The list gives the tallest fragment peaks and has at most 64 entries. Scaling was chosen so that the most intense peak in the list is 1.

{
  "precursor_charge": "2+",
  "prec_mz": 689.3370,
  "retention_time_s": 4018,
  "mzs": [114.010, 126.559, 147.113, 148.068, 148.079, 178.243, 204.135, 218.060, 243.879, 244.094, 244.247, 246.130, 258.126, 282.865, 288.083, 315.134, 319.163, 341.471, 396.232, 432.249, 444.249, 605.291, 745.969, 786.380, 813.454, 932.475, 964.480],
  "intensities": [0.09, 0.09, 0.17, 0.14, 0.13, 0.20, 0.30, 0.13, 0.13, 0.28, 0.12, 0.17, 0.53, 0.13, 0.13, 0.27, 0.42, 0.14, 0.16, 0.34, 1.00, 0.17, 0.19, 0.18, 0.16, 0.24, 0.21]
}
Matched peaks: y1 +K at 147.113; y2 +G at 204.135; y7 at 605.291; y10 +LM(ox)V at 964.480; b2 +NE at 244.094; b3 +A at 315.134
Likeliest peptide: NEAVLM(ox)VGETGGGK, probability 90%
Modified residues: oxidation on M6
Chemical formula: C56H96N16O22S
Calculated monoisotopic mass: 1376.6606 Da
Explained intensity: 22%
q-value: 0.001
Protein's organism: Caenorhabditis elegans
Residues the ladder does not order: N1-E2, L5-V7, G8-G12

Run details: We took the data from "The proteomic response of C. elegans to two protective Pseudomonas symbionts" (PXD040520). The sample was taken from Caenorhabditis elegans. Sample details: material: whole body; genotype: wild type; treatment: Pseudomonas lurida MYb11; time: 12 h post L4 (young adult); medium: peptone-free medium plates. Protease used: trypsin. Measured on Orbitrap Fusion Lumos (HCD).